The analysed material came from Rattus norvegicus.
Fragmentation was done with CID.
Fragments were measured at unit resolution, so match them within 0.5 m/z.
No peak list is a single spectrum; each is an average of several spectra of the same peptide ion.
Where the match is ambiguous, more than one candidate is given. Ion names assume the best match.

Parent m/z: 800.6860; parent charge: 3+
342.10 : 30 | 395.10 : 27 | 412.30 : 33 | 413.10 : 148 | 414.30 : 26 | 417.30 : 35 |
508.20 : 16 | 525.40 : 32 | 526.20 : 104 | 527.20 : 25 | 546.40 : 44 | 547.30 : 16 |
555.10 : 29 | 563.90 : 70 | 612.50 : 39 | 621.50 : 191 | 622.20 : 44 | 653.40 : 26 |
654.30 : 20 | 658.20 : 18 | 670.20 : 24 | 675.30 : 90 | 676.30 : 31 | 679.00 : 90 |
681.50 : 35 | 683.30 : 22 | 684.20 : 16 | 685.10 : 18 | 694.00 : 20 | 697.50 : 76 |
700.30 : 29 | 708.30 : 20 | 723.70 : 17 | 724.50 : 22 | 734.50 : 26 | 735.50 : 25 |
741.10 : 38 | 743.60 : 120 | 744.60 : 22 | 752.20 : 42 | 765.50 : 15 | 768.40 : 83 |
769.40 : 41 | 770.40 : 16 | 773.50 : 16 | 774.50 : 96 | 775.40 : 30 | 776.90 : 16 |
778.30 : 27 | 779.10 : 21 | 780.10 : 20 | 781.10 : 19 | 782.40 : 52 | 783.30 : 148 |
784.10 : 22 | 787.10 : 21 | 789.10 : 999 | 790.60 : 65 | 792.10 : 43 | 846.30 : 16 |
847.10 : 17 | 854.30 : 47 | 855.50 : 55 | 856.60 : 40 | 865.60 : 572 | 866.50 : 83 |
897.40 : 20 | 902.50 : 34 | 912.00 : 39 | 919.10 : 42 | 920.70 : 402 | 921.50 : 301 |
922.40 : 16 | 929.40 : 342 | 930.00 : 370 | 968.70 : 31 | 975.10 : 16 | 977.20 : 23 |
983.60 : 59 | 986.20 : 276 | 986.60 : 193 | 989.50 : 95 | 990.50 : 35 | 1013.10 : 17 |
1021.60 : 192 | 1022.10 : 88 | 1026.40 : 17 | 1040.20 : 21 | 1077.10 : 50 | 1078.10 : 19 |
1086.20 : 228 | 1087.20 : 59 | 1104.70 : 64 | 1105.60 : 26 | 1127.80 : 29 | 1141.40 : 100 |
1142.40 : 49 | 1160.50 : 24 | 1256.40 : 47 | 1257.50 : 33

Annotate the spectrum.
342.10 b3-17
413.10 b4-17
414.30 b4-17 isotope
417.30 y3
526.20 b5-17
527.20 b5-17 isotope
546.40 y4
547.30 y4 isotope
621.50 y10^2
675.30 y5
676.30 y5 isotope
679.00 y11^2
743.60 y12^2
768.40 b7-18
774.50 y6
775.40 y6 isotope
865.60 y14^2
902.50 y7
929.40 y15^2
986.20 y16^2
989.50 y8
990.50 y8 isotope
1021.60 y17^2
1086.20 y18^2
1141.40 b10-18
1142.40 b10-18 isotope

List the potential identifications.
1. QTEALQDEEDDHSQVEELER (99%)

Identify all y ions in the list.
y3, y4, y5, y6, y7, y8, y10, y11, y12, y14, y15, y16, y17 and y18.

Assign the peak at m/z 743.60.
m/z: 743.60 | Ion: y12^2 | Description: the last 12 residues (EDDHSQVEELER), charge 2+